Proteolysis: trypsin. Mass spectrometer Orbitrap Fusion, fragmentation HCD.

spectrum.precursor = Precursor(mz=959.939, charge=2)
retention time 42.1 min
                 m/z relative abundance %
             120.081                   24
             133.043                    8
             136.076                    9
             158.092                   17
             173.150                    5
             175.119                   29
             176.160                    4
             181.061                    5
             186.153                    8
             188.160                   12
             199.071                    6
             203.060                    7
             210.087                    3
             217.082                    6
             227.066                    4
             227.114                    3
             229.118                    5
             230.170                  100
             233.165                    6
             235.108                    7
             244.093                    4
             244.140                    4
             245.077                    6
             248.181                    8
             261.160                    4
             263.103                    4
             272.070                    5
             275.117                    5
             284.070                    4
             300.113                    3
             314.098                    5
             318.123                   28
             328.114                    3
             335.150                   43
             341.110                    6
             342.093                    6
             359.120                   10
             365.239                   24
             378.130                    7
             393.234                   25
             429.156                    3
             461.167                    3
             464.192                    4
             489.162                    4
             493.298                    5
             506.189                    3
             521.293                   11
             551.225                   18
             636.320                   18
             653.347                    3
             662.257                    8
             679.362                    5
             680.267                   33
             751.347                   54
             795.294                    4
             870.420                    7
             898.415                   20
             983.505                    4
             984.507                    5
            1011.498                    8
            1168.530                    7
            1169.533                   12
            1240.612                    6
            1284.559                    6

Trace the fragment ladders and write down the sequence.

The precursor at m/z 959.939, charge 2+, has a neutral mass of 1917.863 Da.

y series read C-terminus first; origin at water plus a proton (19.018):
y1 175.119: +156.101 = R
y2 335.150: +160.031 = C(+57.02)
y3 464.192: +129.042 = E
y4 551.225: +87.033 = S
y5 680.267: +129.042 = E
y6 795.294: +115.027 = D
y 1168.530: +373.236 = a stretch that the mass alone does not identify
Delta mass, final y ion to intact peptide (MH+): 750.34 = a stretch that the mass alone does not identify

For the b series, read from the N-terminus and start from a proton (1.007):
b1 393.234: +392.227 = Y with the terminal +229.16
b2 521.293: +128.059 = Q
b3 636.320: +115.027 = D
b4 751.347: +115.027 = D
b5 898.415: +147.068 = F
b6 1011.498: +113.083 = L/I

b 1011.498 plus y 795.294 differs from the neutral mass plus two protons by 113.09 = L/I

matched_peptide = [+229.1629]-YQDDFLLDESEC[+57.0215]R; calculated_mass = 1917.862 Da. These steps cannot tell L from I.

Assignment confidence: 99%
Labelled peaks:
y1	175.119
y2	335.150
y3	464.192
y4	551.225
y5	680.267
y6	795.294
y9	1168.530
b1	393.234
b2	521.293
b3	636.320
b4	751.347
b5	898.415
b6	1011.498
y1-NH3	158.092
y2-NH3	318.123
y5-H2O	662.257
a1	365.239
a2	493.298
a5	870.420
a6	983.505
internal-ES-H2O	199.071
internal-ES	217.082
internal-DE-H2O	227.066
internal-LD	229.118
internal-FL-CO	233.165
internal-DF-CO	235.108
internal-QD	244.093
internal-DE	245.077
internal-FL	261.160
internal-DF	263.103
internal-QDD	359.120
internal-DDF	378.130
internal-QDDF	506.189
Imm-F	120.081
Imm-C(cam)	133.043
Imm-Y	136.076
intact tag	230.170
a6 isotope	984.507